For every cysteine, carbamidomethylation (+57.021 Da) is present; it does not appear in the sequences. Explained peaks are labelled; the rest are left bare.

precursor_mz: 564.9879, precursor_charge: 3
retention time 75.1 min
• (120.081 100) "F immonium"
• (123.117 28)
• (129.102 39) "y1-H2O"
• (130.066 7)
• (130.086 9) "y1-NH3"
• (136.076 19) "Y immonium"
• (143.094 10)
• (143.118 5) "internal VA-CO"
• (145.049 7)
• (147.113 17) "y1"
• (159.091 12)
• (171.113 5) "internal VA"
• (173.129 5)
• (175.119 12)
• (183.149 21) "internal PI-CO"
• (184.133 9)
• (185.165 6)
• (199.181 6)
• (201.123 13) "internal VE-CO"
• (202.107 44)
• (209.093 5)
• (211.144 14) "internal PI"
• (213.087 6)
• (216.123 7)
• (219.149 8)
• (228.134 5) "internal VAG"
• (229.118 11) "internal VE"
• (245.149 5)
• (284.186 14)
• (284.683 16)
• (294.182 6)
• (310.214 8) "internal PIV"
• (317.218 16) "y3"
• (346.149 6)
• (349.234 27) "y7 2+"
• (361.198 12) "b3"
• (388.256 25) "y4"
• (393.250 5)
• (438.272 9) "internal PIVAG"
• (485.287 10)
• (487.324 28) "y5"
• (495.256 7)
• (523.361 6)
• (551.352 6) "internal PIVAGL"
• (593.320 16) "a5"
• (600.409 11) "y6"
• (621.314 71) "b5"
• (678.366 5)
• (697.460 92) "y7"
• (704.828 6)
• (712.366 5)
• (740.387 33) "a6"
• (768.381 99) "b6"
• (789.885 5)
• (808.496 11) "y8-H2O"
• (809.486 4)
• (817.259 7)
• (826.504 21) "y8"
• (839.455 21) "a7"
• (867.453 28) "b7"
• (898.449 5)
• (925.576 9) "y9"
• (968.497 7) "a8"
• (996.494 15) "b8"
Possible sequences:
  RFGPYFVEPIVAGLK, 99%
Modifications: none
Formula: C83H125N19O19
Calculated monoisotopic mass: 1691.9399 Da
Mass error: +1.2 ppm
Share of listed intensity explained: 74%
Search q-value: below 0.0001

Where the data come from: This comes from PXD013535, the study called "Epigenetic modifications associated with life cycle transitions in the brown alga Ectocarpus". Source organism: Ectocarpus siliculosus. Sample conditions: strain: Ec32; material: histones from isolated nuclei; extract: acid-extracted histones, SDS-PAGE gel band, protease digest. The proteins were cleaved with trypsin. Acquisition details: instrument Q Exactive HF-X, fragmentation HCD.